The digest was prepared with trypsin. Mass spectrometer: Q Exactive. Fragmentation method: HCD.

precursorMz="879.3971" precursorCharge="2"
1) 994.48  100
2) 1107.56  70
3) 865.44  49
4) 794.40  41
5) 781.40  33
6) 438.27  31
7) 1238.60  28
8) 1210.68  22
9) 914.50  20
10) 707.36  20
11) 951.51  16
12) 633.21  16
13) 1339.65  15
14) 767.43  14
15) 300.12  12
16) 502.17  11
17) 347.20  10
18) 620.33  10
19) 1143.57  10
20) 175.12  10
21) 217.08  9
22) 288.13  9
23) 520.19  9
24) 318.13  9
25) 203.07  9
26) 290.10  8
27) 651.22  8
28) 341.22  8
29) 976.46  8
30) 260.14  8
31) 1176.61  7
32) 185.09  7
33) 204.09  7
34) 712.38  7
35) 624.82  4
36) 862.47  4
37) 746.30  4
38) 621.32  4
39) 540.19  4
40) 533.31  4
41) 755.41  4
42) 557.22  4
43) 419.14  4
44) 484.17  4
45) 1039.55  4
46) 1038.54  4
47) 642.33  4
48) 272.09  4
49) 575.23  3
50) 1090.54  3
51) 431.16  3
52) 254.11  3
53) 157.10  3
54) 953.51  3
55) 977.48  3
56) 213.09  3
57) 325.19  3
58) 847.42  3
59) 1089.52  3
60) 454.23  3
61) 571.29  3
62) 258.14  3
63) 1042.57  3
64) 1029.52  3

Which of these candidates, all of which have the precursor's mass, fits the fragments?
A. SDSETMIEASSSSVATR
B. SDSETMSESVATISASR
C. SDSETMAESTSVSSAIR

A fits best. Ion matches (b and y): 16 for A, 10 for B and 10 for C.

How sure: very strong
Assignments: 175.12 y1, 203.07 b2, 217.08 internal SE, 258.14 internal SVA, 272.09 b3-18, 290.10 b3, 300.12 internal SET-18, 318.13 internal SET, 347.20 y3, 419.14 b4, 502.17 b5-18, 520.19 b5, 533.31 y5, 620.33 y6, 633.21 b6-18, 651.22 b6, 707.36 y7, 746.30 b7-18, 794.40 y8, 847.42 y9-18, 865.44 y9, 976.46 y10-18, 994.48 y10, 1090.54 y11-17, 1107.56 y11, 1238.60 y12, 1339.65 y13